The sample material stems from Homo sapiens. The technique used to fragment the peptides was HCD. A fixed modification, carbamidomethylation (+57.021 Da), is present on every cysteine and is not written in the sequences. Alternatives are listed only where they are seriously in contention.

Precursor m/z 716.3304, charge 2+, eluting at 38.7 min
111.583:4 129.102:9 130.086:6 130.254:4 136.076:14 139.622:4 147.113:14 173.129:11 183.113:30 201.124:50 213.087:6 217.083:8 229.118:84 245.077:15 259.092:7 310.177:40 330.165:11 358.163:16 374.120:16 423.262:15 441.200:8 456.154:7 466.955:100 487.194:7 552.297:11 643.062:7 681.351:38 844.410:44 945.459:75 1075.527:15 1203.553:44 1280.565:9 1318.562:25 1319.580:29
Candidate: IDEETYEEIYK
Confidence in the match: very strong
Error: +0.7 ppm
Bonds covered: 10 of 10
Protein: U6 snRNA-associated Sm-like protein LSm3 (LSM3, P62310)
Taxon: Homo sapiens
Measured neutral mass: 1430.646 Da
Order not fixed by the main ion series: none
Interpreted peaks: 229.118 is b2, 945.459 is y7, 201.124 is a2, 844.410 is y6, 1203.553 is y9, 310.177 is y2, 681.351 is y5, 1318.562 is y10, 374.120 is int DEE, 358.163 is b3, 423.262 is y3, 245.077 is int DE, 136.076 is imm. Y, 147.113 is y1, 552.297 is y4, 330.165 is a3, 129.102 is y1-H2O, 217.083 is int DE-CO, 259.092 is int EE, 130.086 is y1-NH3